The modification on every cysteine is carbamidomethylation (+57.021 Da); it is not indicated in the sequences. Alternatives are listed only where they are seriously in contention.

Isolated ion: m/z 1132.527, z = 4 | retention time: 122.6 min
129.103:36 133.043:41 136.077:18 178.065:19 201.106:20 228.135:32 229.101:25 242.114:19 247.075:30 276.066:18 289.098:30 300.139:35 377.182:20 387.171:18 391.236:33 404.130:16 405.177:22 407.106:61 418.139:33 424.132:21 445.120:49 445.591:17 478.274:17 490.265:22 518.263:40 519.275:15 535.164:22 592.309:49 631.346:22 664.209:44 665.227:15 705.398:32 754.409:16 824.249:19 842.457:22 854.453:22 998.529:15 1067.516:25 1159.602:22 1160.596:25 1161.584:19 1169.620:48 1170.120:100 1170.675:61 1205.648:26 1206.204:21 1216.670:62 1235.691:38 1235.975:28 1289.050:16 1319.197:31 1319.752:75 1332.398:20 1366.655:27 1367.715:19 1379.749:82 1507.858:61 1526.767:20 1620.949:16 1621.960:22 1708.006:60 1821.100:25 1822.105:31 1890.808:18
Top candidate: MDCQECPEGYRVTYTPMAPGSYLISIKYGGPYHIGGSPFK (prob. 90%)
Share of listed intensity explained: 48%
Fragment assignments: y1-18 129.10, Imm-C(cam) 133.04, Imm-Y 136.08, int(IGG) 228.14, int(PGS) 242.11, b2 247.08, int(PMA) 300.14, y3 391.24, int(DCQ) 404.13, int(PGSY) 405.18, b3 407.11, int(CQE) 418.14, y4 478.27, y5-17 518.26, y5-17 iso1 519.28, b4 535.16, y6 592.31, int(PGSYLI) 631.35, b5 664.21, y7 705.40, y14^2 754.41, b6 824.25, y8 842.46, y16^2 854.45, y11 1159.60, y22-18^2 1160.60, y22^2 1169.62, y22^2 iso1 1170.12, b22-17^2 1289.05, y25^2 1319.20, b15 1890.81

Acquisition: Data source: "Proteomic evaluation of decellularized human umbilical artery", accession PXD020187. This one is from Homo sapiens. Sample conditions: material: umbilical artery; treatment: decellularized (CHAPS then SDS detergent). The enzyme used for digestion was trypsin. Instrument: LTQ; fragmentation: HCD.